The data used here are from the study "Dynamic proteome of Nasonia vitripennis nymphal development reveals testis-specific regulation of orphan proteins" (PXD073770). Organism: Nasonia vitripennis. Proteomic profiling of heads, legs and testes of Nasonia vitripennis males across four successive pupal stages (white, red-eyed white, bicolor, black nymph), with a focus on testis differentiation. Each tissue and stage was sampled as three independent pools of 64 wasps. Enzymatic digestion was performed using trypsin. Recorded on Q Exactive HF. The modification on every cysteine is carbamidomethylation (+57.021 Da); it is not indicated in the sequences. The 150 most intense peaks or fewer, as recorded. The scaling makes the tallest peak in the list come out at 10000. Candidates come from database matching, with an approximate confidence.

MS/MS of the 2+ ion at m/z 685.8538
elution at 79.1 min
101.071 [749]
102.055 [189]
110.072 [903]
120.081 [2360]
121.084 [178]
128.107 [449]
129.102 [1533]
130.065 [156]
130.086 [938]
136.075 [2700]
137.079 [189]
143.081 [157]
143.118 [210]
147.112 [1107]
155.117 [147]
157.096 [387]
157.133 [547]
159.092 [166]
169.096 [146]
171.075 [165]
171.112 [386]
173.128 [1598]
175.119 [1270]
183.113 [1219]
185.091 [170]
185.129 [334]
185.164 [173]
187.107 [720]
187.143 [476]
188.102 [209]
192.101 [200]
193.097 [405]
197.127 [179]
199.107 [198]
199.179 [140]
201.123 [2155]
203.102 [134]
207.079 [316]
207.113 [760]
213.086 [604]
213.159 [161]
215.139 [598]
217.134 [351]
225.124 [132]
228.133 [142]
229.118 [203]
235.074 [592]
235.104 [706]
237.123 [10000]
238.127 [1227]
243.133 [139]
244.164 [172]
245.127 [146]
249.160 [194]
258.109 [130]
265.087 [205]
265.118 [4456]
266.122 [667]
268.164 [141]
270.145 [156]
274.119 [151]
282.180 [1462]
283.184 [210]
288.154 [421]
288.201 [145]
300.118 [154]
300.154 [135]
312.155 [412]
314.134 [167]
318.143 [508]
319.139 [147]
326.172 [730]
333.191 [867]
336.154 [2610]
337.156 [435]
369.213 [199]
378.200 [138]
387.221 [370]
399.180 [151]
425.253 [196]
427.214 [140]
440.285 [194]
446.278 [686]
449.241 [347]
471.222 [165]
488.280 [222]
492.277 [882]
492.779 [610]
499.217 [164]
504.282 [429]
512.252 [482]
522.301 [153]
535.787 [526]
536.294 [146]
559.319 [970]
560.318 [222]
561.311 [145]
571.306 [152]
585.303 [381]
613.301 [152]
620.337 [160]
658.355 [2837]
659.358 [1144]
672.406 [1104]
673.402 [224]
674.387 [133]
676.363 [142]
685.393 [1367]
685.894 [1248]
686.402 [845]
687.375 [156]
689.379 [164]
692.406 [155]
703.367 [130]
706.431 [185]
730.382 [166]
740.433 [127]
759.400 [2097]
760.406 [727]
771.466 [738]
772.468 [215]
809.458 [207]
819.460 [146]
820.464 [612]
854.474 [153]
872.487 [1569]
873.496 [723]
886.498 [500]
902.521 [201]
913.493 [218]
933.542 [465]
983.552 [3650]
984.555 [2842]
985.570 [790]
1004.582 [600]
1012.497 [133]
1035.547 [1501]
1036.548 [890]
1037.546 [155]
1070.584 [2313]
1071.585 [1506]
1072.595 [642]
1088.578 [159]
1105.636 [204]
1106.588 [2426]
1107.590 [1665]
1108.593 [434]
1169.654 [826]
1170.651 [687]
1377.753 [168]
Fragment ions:
147.112	y1
333.191	y2
446.278	y3
658.355	y5
759.400	y6
872.487	y7
1035.547	y8
1106.588	y9
265.118	b2
336.154	b3
499.217	b4
129.102	y1-H2O
130.086	y1-NH3
854.474	y7-H2O
1088.578	y9-H2O
318.143	b3-H2O
237.123	a2
471.222	a4
171.112	TP-CO internal
185.091	PD-CO internal
187.143	LT-CO internal
197.127	LT-H2O internal
199.107	TP internal
213.086	PD internal
215.139	LT internal
229.118	DL internal
314.134	TPD internal
326.172	PDL internal
378.200	YLT internal
427.214	LTPD internal
449.241	AYLT internal
512.252	PDLW internal
136.075	Y immonium
159.092	W immonium
137.079	Y immonium isotope
238.127	a2 isotope
266.122	b2 isotope
337.156	b3 isotope
659.358	y5 isotope
760.406	y6 isotope
873.496	y7 isotope
1036.548	y8 isotope
1037.546	y8 2nd isotope
1107.590	y9 isotope
1108.593	y9 2nd isotope
Peptide: TYAYLTPDLWK [very strong, 99%]
Cleavages seen: 8 of 10 | Source protein: Small ribosomal subunit protein uS5 (100115790, A0A7M7G622) | Species: Nasonia vitripennis
Another precursor seems to contribute: VTVSPDVLAALER (2+), giving y1 175.119, b2 201.123, b4 387.221, y4 488.280, y5 559.319, y6 672.406, y7 771.466, y8 886.498, y9 983.552, y10 1070.584, y11 1169.654